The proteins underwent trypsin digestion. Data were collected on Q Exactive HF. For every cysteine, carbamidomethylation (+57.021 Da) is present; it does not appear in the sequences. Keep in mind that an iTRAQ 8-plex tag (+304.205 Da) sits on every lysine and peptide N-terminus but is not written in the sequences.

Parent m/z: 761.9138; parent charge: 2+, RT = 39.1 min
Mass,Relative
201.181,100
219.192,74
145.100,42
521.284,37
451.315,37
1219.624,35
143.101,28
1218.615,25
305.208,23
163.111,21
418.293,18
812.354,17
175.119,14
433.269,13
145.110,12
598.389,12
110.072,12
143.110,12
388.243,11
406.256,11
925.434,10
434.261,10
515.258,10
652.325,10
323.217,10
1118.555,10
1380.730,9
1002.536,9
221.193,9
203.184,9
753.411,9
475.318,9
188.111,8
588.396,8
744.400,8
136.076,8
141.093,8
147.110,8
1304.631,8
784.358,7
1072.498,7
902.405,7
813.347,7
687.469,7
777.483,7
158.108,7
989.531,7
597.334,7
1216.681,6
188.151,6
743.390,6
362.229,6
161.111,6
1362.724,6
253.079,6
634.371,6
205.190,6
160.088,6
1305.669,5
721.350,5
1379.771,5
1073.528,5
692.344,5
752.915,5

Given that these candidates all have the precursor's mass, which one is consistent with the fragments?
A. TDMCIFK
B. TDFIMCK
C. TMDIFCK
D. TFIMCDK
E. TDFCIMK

(A)
Series b and y, matched ions: 9 for A, 5 for B, 4 for C, 3 for D and 5 for E.

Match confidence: 0.99
Labelled peaks:
b1: 406.256
y1: 451.315
b2: 521.284
y2: 598.389
b3: 652.325
parent-H2O++: 752.915
parent-H2O++ iso1: 753.411
a4: 784.358
b4: 812.354
b5: 925.434
y5: 1002.536
b6: 1072.498